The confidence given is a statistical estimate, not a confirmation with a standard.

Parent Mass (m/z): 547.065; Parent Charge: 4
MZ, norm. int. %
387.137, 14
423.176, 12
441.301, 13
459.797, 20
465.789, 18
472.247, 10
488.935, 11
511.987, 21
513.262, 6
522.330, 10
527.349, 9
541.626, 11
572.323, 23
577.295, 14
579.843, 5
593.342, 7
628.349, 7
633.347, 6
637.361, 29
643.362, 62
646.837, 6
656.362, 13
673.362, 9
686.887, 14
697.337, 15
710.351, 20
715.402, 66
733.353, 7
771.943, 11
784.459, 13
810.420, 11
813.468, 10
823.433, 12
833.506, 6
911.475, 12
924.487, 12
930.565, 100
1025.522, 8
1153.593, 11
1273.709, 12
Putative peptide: KQAIMAIGVDDIPSKETLKK
Est. probability: 90%
Next best: -
Formula: C96H169N25O30S; Cleavages seen: 9 of 19; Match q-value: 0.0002; Neutral mass: 2184.231 Da; Residues the ladder does not order: K1-M5, S14-K20
Ion assignments: 833.506 -> y7, 930.565 -> y8, 465.789 -> y8++, 522.330 -> y9++, 579.843 -> y10++, 1273.709 -> y11, 637.361 -> y11++, 686.887 -> y12++, 715.402 -> y13++, 771.943 -> y14++, 572.323 -> b5, 643.362 -> b6, 813.468 -> b8, 628.349 -> b12++, 656.362 -> int. PSKETL
Another precursor seems to contribute: TGHALLHTLYGQAMK/3 at m/z 547.63, with 593.342 -> b6, 697.337 -> y6, 810.420 -> y7, 911.475 -> y8

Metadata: The biological material was derived from Arabidopsis thaliana. Experimental condition: material: rosette leaf, StrepTactin affinity eluate. The peptides result from digestion with trypsin. MS used: Q Exactive.